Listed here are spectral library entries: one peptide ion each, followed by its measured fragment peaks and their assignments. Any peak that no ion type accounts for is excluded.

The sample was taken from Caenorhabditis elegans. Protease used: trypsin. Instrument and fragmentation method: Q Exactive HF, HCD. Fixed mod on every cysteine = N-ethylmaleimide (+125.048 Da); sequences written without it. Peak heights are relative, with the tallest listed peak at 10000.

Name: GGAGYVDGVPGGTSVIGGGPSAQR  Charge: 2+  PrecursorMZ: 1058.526
{175.119, 119} [y1]
{243.109, 196} [b4]
{272.124, 114} [internal VDG]
{378.178, 578} [a5]
{406.172, 550} [b5]
{435.187, 142} [internal GYVD]
{477.246, 432} [a6]
{487.230, 126} [b6-H2O]
{505.240, 402} [b6]
{558.300, 176} [y5]
{602.256, 217} [b7-H2O]
{615.321, 128} [y6]
{620.267, 247} [b7]
{649.295, 245} [a8]
{659.278, 555} [b8-H2O]
{670.849, 531} [y15++]
{672.343, 177} [y7]
{677.289, 624} [b8]
{729.364, 958} [y8]
{748.362, 594} [a9]
{758.347, 1066} [b9-H2O]
{776.357, 776} [b9]
{842.448, 500} [y9]
{941.516, 128} [y10]
{1028.548, 241} [y11]
{1129.597, 143} [y12]
{1186.617, 193} [y13]
{1243.640, 261} [y14]
{1322.682, 275} [y15-H2O]
{1323.676, 295} [y15-NH3]
{1340.691, 10000} [y15]
{1439.760, 204} [y16]
{1496.783, 699} [y17]
{1611.809, 848} [y18]
{1710.878, 270} [y19]
Est. probability: 99%

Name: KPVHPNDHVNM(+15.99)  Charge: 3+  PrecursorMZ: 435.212
{102.055, 1092} [y1-CH4SO]
{110.072, 10000} [imm(H)]
{166.053, 4852} [y1]
{263.069, 1676} [y2-NH3]
{280.096, 3739} [y2]
{421.676, 1480} [y7++]
{445.254, 1214} [b4-NH3]
{454.722, 1610} [b8-NH3++]
{462.282, 2143} [b4]
{463.236, 1939} [b8++]
{490.207, 1349} [y8++]
{579.755, 1067} [y10-NH3++]
{588.266, 1977} [y10++]
{788.405, 1117} [b7]
{825.318, 1039} [y7-NH3]
{842.346, 1991} [y7]
Est. probability: 99%